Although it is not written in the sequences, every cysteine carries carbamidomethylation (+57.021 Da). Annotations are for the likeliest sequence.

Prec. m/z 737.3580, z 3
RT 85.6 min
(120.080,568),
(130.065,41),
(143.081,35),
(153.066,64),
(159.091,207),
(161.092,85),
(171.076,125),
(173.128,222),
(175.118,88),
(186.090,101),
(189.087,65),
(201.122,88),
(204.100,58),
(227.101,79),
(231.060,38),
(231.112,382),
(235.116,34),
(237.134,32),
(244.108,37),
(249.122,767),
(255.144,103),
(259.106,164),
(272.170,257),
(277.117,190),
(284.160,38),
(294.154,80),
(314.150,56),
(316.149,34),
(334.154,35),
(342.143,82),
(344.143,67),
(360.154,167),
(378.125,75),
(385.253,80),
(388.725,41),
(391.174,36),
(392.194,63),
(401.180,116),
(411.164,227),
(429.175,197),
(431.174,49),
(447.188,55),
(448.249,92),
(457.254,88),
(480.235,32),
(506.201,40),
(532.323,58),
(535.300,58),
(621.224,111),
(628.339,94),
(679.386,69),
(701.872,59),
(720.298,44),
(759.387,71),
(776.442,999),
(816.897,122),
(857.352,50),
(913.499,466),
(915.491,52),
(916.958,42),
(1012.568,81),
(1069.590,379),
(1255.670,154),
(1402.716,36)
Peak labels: 175.118 y_1 | 272.170 y_2 | 385.253 y_3 | 532.323 y_4 | 679.386 y_5 | 776.442 y_6 | 388.725 y_6++ | 913.499 y_7 | 457.254 y_7++ | 1012.568 y_8 | 1069.590 y_9 | 535.300 y_9++ | 1255.670 y_10 | 628.339 y_10++ | 701.872 y_11++ | 759.387 y_12++ | 816.897 y_13++ | 916.958 y_15++ | 277.117 b_2 | 255.144 y_2-NH3 | 259.106 b_2-H2O | 360.154 b_3-H2O | 447.188 b_4-H2O | 249.122 a_2 | 161.092 int. TS-CO | 171.076 int. TS-H2O | 173.128 int. SI-CO | 189.087 int. TS | 201.122 int. SI | 231.060 int. DD | 235.116 int. HP | 237.134 int. VH | 244.108 int. WG | 294.154 int. GVH | 316.149 int. SID | 334.154 int. FW | 344.143 int. IDD | 378.125 int. DDF | 391.174 int. FWG | 392.194 int. PFF | 431.174 int. SIDD | 480.235 int. WGVH | 506.201 int. DFWG | 120.080 imm(F) | 159.091 imm(W)
Top candidate: EFTSIDDFWGVHPFFIPR [0.99]
Molecular formula: C108H144N24O27 | Theoretical neutral mass: 2209.0633 Da | Matched intensity: 78% | Cleavages seen: 15 of 17 | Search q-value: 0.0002 | Source protein: Midasin (Mdn1, A2ANY6) | Order not fixed by the main ion series: E1-F2, S4-I5

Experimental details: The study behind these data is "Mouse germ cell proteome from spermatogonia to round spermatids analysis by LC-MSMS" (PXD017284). The sample derives from Mus musculus. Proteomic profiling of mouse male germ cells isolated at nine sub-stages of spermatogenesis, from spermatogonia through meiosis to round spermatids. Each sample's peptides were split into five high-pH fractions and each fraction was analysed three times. Conditions of this sample: material: male germ cells; fraction: fraction 4. The digestion used trypsin. Spectra were acquired by HCD fragmentation; the instrument was Q Exactive HF.